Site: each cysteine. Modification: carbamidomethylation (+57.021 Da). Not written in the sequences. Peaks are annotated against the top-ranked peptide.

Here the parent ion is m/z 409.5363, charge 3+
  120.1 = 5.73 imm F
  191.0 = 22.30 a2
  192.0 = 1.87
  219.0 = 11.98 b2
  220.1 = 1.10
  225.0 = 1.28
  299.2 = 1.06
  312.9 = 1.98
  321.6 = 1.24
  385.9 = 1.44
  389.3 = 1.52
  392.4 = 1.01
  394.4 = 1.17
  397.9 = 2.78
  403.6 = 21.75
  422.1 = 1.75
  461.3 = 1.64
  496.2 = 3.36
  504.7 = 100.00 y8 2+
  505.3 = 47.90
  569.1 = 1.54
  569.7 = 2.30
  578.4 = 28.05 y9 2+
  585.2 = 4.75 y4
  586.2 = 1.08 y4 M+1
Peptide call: AFSHAQYFQK
Chance of being right: 99%
PTMs: none
Formula: C58H79N15O15
Precursor mass error: -0.8 ppm
Neutral mass: 1225.587 Da

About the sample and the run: Recorded for this sample: run type: standard; material: synthetic tryptic peptide pool. Instrument: Orbitrap Fusion ETD, CID. MS2 resolution: low (0.5 m/z tolerance). The peptides are synthetic standards.